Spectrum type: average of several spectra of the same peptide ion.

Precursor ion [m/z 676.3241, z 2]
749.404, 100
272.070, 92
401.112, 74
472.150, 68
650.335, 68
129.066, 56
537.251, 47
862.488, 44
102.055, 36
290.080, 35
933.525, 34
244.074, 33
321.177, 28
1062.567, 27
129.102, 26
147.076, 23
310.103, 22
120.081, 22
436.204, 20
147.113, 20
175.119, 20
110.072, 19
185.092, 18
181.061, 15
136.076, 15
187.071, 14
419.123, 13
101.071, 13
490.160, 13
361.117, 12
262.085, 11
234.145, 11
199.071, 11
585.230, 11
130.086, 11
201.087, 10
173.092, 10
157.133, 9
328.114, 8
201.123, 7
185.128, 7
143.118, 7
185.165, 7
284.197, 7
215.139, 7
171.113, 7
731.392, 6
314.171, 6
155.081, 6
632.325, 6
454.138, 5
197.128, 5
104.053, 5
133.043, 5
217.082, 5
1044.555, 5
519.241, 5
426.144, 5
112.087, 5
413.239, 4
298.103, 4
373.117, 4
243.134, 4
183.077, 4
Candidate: EC(cam)EAIVLTDSSK
Certainty: confident
Competing matches: none
Chemical formula: C55H94N14O23S | Cleavages seen: 10 of 11 | Protein: Uncharacterized HTH-type transcriptional regulator YciT (yciT, P76034)
Identified fragments:
| m/z | ion |
|---|---|
| 102.055 | a1 |
| 129.102 | y1-H2O |
| 130.086 | y1-NH3 |
| 133.043 | Imm-C(cam) |
| 147.113 | y1 |
| 157.133 | AI-CO internal |
| 173.092 | EA-CO internal |
| 183.077 | EA-H2O internal |
| 185.128 | AI internal |
| 197.128 | LT-H2O internal |
| 199.071 | TD-H2O internal |
| 201.087 | EA internal |
| 215.139 | LT internal |
| 217.082 | TD internal |
| 234.145 | y2 |
| 262.085 | a2 |
| 272.070 | b2-H2O |
| 284.197 | AIV internal |
| 290.080 | b2 |
| 314.171 | EAI internal |
| 321.177 | y3 |
| 361.117 | C(cam)EA internal |
| 401.112 | b3-H2O |
| 413.239 | EAIV internal |
| 419.123 | b3 |
| 436.204 | y4 |
| 472.150 | b4-H2O |
| 490.160 | b4 |
| 519.241 | y5-H2O |
| 537.251 | y5 |
| 585.230 | b5-H2O |
| 632.325 | y6-H2O |
| 650.335 | y6 |
| 731.392 | y7-H2O |
| 749.404 | y7 |
| 862.488 | y8 |
| 933.525 | y9 |
| 1044.555 | y10-H2O |
| 1062.567 | y10 |

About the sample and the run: Species of origin: Escherichia coli. MS/MS fragmentation: HCD.